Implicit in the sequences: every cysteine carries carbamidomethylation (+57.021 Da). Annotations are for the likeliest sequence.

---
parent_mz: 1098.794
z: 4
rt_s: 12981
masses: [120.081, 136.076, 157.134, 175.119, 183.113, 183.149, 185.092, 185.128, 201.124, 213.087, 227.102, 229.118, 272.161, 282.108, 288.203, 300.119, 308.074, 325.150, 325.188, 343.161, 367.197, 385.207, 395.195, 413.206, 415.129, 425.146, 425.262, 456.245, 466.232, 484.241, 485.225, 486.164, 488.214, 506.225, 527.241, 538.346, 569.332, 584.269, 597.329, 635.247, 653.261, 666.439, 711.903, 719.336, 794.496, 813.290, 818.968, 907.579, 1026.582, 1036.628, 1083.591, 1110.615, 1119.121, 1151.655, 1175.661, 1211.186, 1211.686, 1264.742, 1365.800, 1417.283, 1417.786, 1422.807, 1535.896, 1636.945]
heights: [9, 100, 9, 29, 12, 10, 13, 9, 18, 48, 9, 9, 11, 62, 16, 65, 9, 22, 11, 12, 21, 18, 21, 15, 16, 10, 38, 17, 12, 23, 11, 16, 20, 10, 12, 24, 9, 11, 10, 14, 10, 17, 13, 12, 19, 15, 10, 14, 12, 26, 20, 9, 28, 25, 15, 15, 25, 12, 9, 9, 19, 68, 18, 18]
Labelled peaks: y1 = 175.119 | y2 = 288.203 | y3 = 425.262 | y4 = 538.346 | y5 = 666.439 | y6 = 794.496 | y7 = 907.579 | y8 = 1036.628 | y9 = 1151.655 | y10 = 1264.742 | y11 = 1365.800 | y12 = 1422.807 | y12 2+ = 711.903 | y13 = 1535.896 | y14 = 1636.945 | y14 2+ = 818.968 | y18 2+ = 1026.582 | y19 2+ = 1083.591 | y20 2+ = 1119.121 | y21 2+ = 1175.661 | y22 2+ = 1211.186 | y26 2+ = 1417.283 | b2 = 229.118 | b3 = 343.161 | b4 = 506.225 | b5 = 653.261 | b6 = 813.290 | y20-NH3 2+ = 1110.615 | b3-H2O = 325.150 | b4-H2O = 488.214 | b5-H2O = 635.247 | a2 = 201.124 | int(LA-CO) = 157.134 | int(PD-CO) = 185.092 | int(LA) = 185.128 | int(PD) = 213.087 | int(SLA) = 272.161 | int(PDS-H2O) = 282.108 | int(PDS) = 300.119 | int(M(ox)C) = 308.074 | int(PLN) = 325.188 | int(PDSL) = 413.206 | int(NYM(ox)) = 425.146 | int(PDSLA) = 484.241 | int(PLNSDG) = 584.269 | imm Y = 136.076 | y22 2+ M+1 = 1211.686 | y26 2+ M+1 = 1417.786
Best hit: EVNYM(ox)CPLNSDGYPDSLALANNSTLTIGTIDEIQKLHIR [confident]
Molecular formula: C189H303N51O65S2

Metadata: This sample is of Homo sapiens origin. Conditions of this sample: material: peripheral blood mononuclear cells; treatment: untreated control; extract: nuclear proteins; method: Q Exactive LC-MS/MS. Enzyme: trypsin. Fragmentation | HCD.